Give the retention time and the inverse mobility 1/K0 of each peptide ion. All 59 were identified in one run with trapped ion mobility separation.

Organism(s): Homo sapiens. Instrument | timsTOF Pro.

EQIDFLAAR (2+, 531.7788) RT 54.8 min; 1/K0 = 0.865
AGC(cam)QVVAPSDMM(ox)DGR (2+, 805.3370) RT 36.3 min; 1/K0 = 1.035
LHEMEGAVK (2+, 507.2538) RT 18.1 min; 1/K0 = 0.836
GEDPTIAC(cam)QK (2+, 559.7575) RT 21.9 min; 1/K0 = 0.864
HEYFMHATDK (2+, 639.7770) RT 20.7 min; 1/K0 = 0.923
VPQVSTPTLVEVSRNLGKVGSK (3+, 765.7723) RT 62.0 min; 1/K0 = 1.017
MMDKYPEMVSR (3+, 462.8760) RT 37.5 min; 1/K0 = 0.812
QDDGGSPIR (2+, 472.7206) RT 16.6 min; 1/K0 = 0.810
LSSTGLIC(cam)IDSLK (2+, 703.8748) RT 67.9 min; 1/K0 = 0.995
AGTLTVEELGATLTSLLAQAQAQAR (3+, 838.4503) RT 110.6 min; 1/K0 = 1.108
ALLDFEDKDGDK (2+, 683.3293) RT 45.2 min; 1/K0 = 0.989
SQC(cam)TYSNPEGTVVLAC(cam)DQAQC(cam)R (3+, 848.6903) RT 51.1 min; 1/K0 = 1.072
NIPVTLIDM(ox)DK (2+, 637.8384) RT 70.9 min; 1/K0 = 0.929
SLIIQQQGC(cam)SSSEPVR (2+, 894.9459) RT 42.3 min; 1/K0 = 1.088
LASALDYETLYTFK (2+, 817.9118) RT 77.9 min; 1/K0 = 1.050
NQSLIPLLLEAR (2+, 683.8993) RT 85.5 min; 1/K0 = 0.971
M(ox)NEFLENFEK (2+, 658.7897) RT 56.4 min; 1/K0 = 0.937
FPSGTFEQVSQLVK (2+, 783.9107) RT 72.7 min; 1/K0 = 1.045
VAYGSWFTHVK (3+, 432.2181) RT 50.7 min; 1/K0 = 0.772
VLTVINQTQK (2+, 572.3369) RT 34.6 min; 1/K0 = 0.896
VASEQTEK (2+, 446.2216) RT 3.9 min; 1/K0 = 0.795
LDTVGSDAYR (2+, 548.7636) RT 30.7 min; 1/K0 = 0.867
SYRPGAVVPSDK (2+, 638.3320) RT 26.4 min; 1/K0 = 0.905
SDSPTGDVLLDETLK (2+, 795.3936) RT 65.4 min; 1/K0 = 1.009
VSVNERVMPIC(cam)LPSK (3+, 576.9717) RT 56.9 min; 1/K0 = 0.859
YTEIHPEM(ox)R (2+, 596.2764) RT 20.0 min; 1/K0 = 0.894
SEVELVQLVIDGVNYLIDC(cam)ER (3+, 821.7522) RT 114.6 min; 1/K0 = 1.016
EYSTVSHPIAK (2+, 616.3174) RT 21.9 min; 1/K0 = 0.934
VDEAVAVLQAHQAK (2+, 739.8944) RT 38.7 min; 1/K0 = 1.076
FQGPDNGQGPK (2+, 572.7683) RT 21.1 min; 1/K0 = 0.850
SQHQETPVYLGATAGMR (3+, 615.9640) RT 42.8 min; 1/K0 = 0.909
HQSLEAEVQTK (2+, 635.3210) RT 22.4 min; 1/K0 = 0.928
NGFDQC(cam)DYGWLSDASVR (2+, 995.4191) RT 71.2 min; 1/K0 = 1.164
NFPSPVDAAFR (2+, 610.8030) RT 61.2 min; 1/K0 = 0.885
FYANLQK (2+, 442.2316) RT 31.5 min; 1/K0 = 0.789
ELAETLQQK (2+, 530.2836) RT 29.6 min; 1/K0 = 0.867
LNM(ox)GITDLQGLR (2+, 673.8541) RT 54.2 min; 1/K0 = 0.969
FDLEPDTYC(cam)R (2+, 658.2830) RT 51.5 min; 1/K0 = 0.922
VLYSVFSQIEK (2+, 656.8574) RT 67.7 min; 1/K0 = 1.001
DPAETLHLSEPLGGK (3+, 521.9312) RT 53.4 min; 1/K0 = 0.824
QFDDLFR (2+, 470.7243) RT 58.0 min; 1/K0 = 0.822
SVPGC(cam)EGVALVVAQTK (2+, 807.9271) RT 57.9 min; 1/K0 = 1.047
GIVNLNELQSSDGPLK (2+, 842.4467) RT 67.7 min; 1/K0 = 1.051
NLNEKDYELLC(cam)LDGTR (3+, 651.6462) RT 59.8 min; 1/K0 = 0.904
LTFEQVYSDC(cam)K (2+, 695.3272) RT 52.1 min; 1/K0 = 0.966
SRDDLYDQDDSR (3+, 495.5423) RT 22.2 min; 1/K0 = 0.770
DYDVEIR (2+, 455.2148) RT 39.8 min; 1/K0 = 0.832
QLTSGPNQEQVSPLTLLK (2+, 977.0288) RT 72.5 min; 1/K0 = 1.163
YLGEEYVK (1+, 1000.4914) RT 41.2 min; 1/K0 = 1.108
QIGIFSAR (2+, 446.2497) RT 45.9 min; 1/K0 = 0.813
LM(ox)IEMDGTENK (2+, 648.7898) RT 40.2 min; 1/K0 = 0.937
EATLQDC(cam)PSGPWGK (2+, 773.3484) RT 46.3 min; 1/K0 = 1.017
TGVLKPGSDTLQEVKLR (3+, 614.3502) RT 46.5 min; 1/K0 = 0.930
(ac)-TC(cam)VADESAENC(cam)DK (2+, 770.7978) RT 29.3 min; 1/K0 = 0.976
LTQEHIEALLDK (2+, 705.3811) RT 59.7 min; 1/K0 = 1.036
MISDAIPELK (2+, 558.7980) RT 58.5 min; 1/K0 = 0.865
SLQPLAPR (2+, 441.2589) RT 32.9 min; 1/K0 = 0.801
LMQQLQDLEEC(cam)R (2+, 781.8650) RT 56.8 min; 1/K0 = 1.030
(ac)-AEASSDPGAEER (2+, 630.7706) RT 26.2 min; 1/K0 = 0.942